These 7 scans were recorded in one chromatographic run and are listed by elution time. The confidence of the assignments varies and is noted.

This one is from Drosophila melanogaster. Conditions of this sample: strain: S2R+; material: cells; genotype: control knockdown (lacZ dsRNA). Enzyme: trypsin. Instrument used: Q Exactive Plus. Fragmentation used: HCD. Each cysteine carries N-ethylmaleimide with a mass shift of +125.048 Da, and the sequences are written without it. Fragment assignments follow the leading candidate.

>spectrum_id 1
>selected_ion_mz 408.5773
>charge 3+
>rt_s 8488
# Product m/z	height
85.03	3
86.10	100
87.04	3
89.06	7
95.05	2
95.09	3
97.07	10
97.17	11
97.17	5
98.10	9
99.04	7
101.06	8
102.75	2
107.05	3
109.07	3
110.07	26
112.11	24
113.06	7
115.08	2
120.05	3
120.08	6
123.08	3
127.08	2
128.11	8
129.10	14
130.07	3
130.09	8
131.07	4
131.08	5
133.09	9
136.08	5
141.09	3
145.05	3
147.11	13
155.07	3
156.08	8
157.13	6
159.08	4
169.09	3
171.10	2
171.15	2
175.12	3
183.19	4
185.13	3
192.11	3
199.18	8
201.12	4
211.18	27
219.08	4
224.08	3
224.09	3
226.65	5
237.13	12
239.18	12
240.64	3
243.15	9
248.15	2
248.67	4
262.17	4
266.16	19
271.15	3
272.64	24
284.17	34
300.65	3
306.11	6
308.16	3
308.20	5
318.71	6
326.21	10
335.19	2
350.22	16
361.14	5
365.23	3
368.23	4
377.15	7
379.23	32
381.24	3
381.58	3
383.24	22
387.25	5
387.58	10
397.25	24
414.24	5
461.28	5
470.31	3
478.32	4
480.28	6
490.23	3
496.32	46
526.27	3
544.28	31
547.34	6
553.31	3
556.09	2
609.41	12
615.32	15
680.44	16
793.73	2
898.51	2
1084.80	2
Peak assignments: y1 +K at 147.11; y2 +H at 284.17; y3 +V at 383.24; y4 +I at 496.32; y4^2 at 248.67; y5 +I at 609.41; y6 +A at 680.44; y7^2 +M(+15.99) at 414.24; y8 +A at 898.51; b2 +(+26.02)-VL at 239.18; b3 +S at 326.21; b4 +A at 397.25; b5 +M(+15.99) at 544.28; b6 +A at 615.32; y1-18 at 129.10; y1-17 at 130.09; y2-18 at 266.16; y3-18 at 365.23; y4-18 at 478.32; b3-18 at 308.20; b4-18 at 379.23; b5-64 at 480.28; b5-18 at 526.27; a1 at 98.10; a2 at 211.18; precursor-64^3 at 387.25; int. SA-28 at 131.08; int. AI-28 at 157.13; int. SA at 159.08; int. AI at 185.13; int. LS at 201.12; int. AM(+15.99) at 219.08; int. VH at 237.13; int. SAM(+15.99) at 306.11; int. IVH at 350.22; int. SAM(+15.99)A at 377.15; L/I immonium at 86.10; H immonium at 110.07
Best match: (+26.02)-VLSAM(+15.99)AIIVHK
P(correct): 90%

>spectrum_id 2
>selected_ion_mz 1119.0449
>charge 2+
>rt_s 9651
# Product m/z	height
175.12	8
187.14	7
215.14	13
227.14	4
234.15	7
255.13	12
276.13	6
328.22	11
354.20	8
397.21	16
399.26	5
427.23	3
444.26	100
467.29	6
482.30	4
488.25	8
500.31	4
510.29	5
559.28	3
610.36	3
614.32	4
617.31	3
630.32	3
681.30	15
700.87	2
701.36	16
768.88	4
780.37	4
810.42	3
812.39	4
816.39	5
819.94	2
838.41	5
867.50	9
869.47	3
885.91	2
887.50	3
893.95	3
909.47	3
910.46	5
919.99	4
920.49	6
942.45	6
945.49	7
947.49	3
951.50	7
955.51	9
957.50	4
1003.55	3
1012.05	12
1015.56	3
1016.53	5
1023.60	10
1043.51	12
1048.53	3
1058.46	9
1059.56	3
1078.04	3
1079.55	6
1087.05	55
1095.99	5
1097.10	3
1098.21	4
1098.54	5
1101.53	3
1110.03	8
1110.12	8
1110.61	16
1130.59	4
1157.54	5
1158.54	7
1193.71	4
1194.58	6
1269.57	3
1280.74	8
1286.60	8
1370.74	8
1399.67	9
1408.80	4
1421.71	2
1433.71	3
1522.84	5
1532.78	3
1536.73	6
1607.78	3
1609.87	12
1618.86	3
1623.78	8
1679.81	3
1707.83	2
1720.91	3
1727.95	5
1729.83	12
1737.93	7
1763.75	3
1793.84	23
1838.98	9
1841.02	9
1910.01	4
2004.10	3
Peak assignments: y1 +R at 175.12; y4 +PAT at 444.26; y5 +D at 559.28; y6 +A at 630.32; y8 +DA at 816.39; y10 +NI at 1043.51; y11 +D at 1158.54; y12 +Q at 1286.60; y13 +L at 1399.67; y15 +SH at 1623.78; y15^2 at 812.39; y16^2 +M(+15.99) at 885.91; y17^2 +L at 942.45; y19^2 +LV at 1048.53; b2 +(+26.02)-DL at 255.13; b3 +V at 354.20; b4 +L at 467.29; b5 +M(+15.99) at 614.32; b6 +S at 701.36; b7 +H at 838.41; b8 +L at 951.50; b9 +Q at 1079.55; b10 +D at 1194.58; b12 +NI at 1421.71; b13 +D at 1536.73; b13^2 at 768.88; b14 +A at 1607.78; b16 +AD at 1793.84; y4-17 at 427.23; y12-17 at 1269.57; y19-64^2 at 1016.53; b8-64 at 887.50; b9-64 at 1015.56; b10-64 at 1130.59; b16-64 at 1729.83; a2 at 227.14; a7 at 810.42; precursor-64^2 at 1087.05
Best match: (+26.02)-DLVLM(+15.99)SHLQDNIDAADPATR
P(correct): 65%

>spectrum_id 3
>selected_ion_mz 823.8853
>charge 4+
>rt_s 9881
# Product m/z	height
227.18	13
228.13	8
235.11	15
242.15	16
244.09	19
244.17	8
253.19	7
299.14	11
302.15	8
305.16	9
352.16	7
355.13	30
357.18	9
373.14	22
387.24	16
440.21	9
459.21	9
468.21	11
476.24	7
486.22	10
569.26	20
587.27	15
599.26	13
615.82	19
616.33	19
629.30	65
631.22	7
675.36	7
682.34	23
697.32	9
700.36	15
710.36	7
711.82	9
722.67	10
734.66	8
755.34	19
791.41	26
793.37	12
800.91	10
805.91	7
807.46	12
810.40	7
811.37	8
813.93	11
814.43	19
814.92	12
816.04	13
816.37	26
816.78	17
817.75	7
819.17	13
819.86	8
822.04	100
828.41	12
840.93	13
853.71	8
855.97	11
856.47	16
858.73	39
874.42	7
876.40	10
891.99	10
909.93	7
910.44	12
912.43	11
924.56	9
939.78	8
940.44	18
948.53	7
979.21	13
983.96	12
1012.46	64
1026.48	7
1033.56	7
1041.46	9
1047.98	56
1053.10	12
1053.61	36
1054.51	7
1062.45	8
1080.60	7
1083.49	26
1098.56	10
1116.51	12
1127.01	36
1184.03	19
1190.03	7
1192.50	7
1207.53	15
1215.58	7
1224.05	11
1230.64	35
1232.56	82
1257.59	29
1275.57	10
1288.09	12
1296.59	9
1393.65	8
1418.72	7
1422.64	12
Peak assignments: y8 at 1257.59; y8^2 at 629.30; y10^2 +HD at 755.34; y11^2 +E at 819.86; y12^2 +L at 876.40; y14^2 +GA at 940.44; y15^2 +S at 983.96; y16^2 +G at 1012.46; y17^2 +A at 1047.98; y18^2 +A at 1083.49; y18^3 at 722.67; y19^2 +S at 1127.01; y20^2 +N at 1184.03; y21^2 +P at 1232.56; y21^3 at 822.04; y22^2 +Q at 1296.59; y26^3 at 1026.48; b4 at 459.21; b5 +Q at 587.27; b6 +L at 700.36; b7 +Q at 828.41; y21-17^2 at 1224.05; y22-17^2 at 1288.09; b5-18 at 569.26; b6-18 at 682.34; b7-18 at 810.40; int. QL at 242.15; int. DQ at 244.09; int. PNS at 299.14; int. EDQ-18 at 355.13; int. DQL at 357.18; int. EDQ at 373.14; int. IEDQ at 486.22
Best match: TIEDQLQPNSAAGSGALEHDPCCLYRPR selected as M+1
P(correct): 99%

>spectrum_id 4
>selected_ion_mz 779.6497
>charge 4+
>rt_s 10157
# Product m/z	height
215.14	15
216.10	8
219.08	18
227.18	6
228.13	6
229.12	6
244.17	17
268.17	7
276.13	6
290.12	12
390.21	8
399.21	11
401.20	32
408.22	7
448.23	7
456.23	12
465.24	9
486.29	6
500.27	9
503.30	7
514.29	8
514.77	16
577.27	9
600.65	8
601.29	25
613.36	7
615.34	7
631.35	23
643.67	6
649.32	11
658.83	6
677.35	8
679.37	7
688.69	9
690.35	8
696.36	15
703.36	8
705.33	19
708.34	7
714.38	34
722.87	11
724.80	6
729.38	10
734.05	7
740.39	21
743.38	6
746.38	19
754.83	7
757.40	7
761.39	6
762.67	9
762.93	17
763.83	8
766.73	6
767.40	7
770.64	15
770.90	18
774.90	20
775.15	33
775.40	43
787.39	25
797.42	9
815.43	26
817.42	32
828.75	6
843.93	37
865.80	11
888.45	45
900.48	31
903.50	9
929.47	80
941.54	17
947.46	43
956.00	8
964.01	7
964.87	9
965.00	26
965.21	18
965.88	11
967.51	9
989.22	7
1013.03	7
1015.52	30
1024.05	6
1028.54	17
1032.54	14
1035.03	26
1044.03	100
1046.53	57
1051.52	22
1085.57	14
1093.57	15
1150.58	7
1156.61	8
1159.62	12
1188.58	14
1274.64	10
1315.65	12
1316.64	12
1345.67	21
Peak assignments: y3 +NTR at 390.21; y4 +I at 503.30; y5 +Q at 631.35; y6 +D at 746.38; y7 +A at 817.42; y8 +A at 888.45; y9 +Y at 1051.52; y10 +H at 1188.58; y11 +Q at 1316.64; y11^2 at 658.83; y12^2 +K at 722.87; y13^2 +E at 787.39; y14^2 +I at 843.93; y15^2 +L at 900.48; y15^3 at 600.65; y16^2 +E at 965.00; y16^3 at 643.67; y17^2 +T at 1015.52; y17^3 at 677.35; y18^2 +G at 1044.03; y18^3 at 696.36; y19^2 +V at 1093.57; y19^3 at 729.38; y20^2 +N at 1150.58; y20^3 at 767.40; y24^4 at 690.35; b5 at 601.29; b6 +I at 714.38; b7 +T at 815.43; b7^2 at 408.22; b8 +N at 929.47; b8^2 at 465.24; b9 +V at 1028.54; b9^2 at 514.77; b10 +G at 1085.57; b12 +TE at 1315.65; b17^2 at 964.01; b18^2 +H at 1032.54; b18^3 at 688.69; b20^3 +YA at 766.73; b22^3 +AD at 828.75; y16-18^2 at 956.00; y18-18^2 at 1035.03; b7-18 at 797.42; b7-18^2 at 399.21; b8-18^2 at 456.23; b12-18^2 at 649.32; precursor-18^4 at 774.90; precursor-17^4 at 775.15; int. IT at 215.14; int. TN at 216.10; int. LI at 227.18; int. IN at 228.13; int. DI at 229.12; int. GTEL at 401.20; precursor-17^4+i at 775.40
Best match: SRIEDITNVGTELIEKQHYAADQINTR selected as M+1
P(correct): 99%

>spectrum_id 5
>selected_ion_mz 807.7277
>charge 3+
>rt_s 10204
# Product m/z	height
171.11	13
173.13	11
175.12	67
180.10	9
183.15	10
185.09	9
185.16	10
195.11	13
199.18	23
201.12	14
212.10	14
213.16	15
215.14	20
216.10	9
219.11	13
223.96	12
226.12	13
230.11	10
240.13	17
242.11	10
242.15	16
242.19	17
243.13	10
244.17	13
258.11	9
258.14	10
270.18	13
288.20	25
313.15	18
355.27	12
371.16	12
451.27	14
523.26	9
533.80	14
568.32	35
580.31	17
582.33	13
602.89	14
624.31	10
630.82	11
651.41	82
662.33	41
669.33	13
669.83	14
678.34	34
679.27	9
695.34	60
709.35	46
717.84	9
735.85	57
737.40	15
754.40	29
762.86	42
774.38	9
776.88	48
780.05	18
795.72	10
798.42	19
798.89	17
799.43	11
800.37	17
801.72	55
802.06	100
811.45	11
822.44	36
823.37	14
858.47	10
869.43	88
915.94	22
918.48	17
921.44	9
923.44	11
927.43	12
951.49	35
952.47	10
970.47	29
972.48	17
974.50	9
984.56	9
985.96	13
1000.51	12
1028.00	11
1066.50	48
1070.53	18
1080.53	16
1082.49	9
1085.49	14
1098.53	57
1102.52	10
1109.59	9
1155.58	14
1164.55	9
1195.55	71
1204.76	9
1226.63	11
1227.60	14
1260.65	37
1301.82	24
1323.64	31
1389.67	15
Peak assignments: y1 +R at 175.12; y2 +L at 288.20; y3 +Y at 451.27; y4 +E at 580.31; y5 +E at 709.35; y6 +I at 822.44; y7 +E at 951.49; y8 +D at 1066.50; y9 +E at 1195.55; y10 +K at 1323.64; y10^2 at 662.33; y12^2 +TQ at 776.88; y14^2 +WD at 927.43; b5 at 568.32; b6 +W at 754.40; b7 +D at 869.43; b8 +T at 970.47; b9 +Q at 1098.53; b10 +K at 1226.63; b11^2 +E at 678.34; b12^2 +D at 735.85; b13^2 +E at 800.37; b15^2 +IE at 921.44; b16^2 +E at 985.96; y11-17^2 at 717.84; b4-18^2 at 219.11; b9-18 at 1080.53; b11-18^2 at 669.33; b11-17^2 at 669.83; a9 at 1070.53; precursor-18^3 at 801.72; precursor-17^3 at 802.06; int. TQ-18 at 212.10; int. EI-28 at 215.14; int. TN at 216.10; int. TQ at 230.11; int. KE-18 at 240.13; int. EI at 243.13; int. KE at 258.14
Best match: (+26.02)-RGTNLWDTQKEDEIEEYLR
P(correct): 35%

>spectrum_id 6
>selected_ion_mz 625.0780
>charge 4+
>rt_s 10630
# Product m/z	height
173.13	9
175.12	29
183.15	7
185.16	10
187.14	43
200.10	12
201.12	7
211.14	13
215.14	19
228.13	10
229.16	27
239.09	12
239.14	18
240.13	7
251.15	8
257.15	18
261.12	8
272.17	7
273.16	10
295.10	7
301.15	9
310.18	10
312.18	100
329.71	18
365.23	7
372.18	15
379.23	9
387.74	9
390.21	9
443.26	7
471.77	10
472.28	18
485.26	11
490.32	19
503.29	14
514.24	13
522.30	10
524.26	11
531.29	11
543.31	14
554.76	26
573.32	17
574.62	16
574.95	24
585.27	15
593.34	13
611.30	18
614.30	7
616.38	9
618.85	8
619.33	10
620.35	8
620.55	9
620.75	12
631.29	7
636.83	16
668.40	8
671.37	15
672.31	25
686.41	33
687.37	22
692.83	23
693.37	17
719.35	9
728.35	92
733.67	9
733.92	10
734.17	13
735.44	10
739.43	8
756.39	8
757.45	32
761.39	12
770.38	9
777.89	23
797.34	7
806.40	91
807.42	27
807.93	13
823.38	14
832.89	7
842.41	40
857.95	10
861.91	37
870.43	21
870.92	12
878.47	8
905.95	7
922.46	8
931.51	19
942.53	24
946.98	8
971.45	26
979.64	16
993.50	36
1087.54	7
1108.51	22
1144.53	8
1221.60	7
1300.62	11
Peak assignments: y1 +R at 175.12; y2 +H at 312.18; y4 +SD at 514.24; y5 +A at 585.27; y6 +S at 672.31; y8 +GL at 842.41; y9 +E at 971.45; y10 +H at 1108.51; y10^2 at 554.76; y11 +L at 1221.60; y11^2 at 611.30; y12^2 +Y at 692.83; y13^2 +A at 728.35; y14^2 +V at 777.89; y15^2 +G at 806.40; y16^2 +Q at 870.43; y17^2 +A at 905.95; y21^3 at 761.39; b2 +TL at 215.14; b4 +KE at 472.28; b5 +T at 573.32; b6 +L at 686.41; b7 +A at 757.45; b7^2 at 379.23; b8^2 +Q at 443.26; b9 +G at 942.53; b9^2 at 471.77; y13-18^2 at 719.35; y16-17^2 at 861.91; b6-18 at 668.40; b7-18 at 739.43; a2 at 187.14; int. LS-28 at 173.13; int. AQ at 200.10; int. LS at 201.12; int. GVA at 228.13; int. LH at 251.15
Best match: TLKETLAQGVAYLHEGLSASDHR selected as M+1
P(correct): 99%

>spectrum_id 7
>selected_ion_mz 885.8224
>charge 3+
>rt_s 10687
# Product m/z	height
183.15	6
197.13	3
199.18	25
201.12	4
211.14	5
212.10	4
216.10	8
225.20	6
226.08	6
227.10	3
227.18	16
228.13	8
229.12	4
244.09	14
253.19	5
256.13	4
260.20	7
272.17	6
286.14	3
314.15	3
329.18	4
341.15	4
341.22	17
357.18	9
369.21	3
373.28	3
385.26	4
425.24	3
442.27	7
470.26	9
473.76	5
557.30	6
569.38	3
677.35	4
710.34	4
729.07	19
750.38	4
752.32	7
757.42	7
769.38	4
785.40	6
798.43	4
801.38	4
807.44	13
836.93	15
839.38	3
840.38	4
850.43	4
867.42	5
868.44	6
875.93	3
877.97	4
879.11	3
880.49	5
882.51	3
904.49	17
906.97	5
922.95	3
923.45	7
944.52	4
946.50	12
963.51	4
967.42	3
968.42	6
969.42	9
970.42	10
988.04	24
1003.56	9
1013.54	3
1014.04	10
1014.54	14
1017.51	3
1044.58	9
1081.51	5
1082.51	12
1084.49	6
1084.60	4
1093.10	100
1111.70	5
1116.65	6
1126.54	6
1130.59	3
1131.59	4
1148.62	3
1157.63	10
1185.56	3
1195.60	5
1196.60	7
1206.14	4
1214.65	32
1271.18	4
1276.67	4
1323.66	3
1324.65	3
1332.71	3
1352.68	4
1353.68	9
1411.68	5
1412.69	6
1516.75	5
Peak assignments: y2 +LK at 260.20; y3 +I at 373.28; y9 at 1111.70; y14^2 at 880.49; y15^2 +Q at 944.52; y16^2 +S at 988.04; y17^2 +I at 1044.58; y18^2 +P at 1093.10; y19^2 +E at 1157.63; y20^2 +N at 1214.65; y21^2 +L at 1271.18; b2 +IL at 227.18; b3 +N at 341.22; b4 +E at 470.26; y18-17^2 at 1084.60; y19-18^2 at 1148.62; y20-17^2 at 1206.14; a2 at 199.18; a4 at 442.27; int. ISQ at 329.18; int. NEP at 341.15; int. LNE at 357.18
Best match: ILNEPISQQEYLDLNRNQLILK selected as M+1
P(correct): 99%